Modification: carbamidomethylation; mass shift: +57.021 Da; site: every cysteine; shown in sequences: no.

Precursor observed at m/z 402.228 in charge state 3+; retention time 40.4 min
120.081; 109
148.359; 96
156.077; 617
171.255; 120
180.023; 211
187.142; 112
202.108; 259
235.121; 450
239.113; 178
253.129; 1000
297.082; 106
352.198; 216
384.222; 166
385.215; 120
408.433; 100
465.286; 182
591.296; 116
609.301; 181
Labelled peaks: 156.077 y1, 253.129 y2, 352.198 y3, 465.286 y4, 239.113 b2, 235.121 y2-H2O, 609.301 b6-H2O
Peptide: THSVTTIIVPH
Conf.: firm, 99%
PTMs: none
Elemental formula: C54H89N15O16
Monoisotopic mass: 1203.6612 Da
Matched intensity: 65%
Bonds covered: 5 of 10
Protein: DNA, SC012 (AO090012000352, Q2UD23)
Protein positions: 87-97
Observed mass: 1203.662 Da

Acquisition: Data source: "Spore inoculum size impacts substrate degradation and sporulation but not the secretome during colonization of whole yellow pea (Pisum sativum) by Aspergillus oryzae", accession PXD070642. Organisms in this study: Lathyrus oleraceus and Aspergillus oryzae RIB40. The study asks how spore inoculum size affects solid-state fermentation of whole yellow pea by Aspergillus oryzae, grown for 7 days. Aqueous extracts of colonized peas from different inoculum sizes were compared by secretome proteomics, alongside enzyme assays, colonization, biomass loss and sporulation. Digestion enzyme: trypsin. Run on Orbitrap Exploris 480.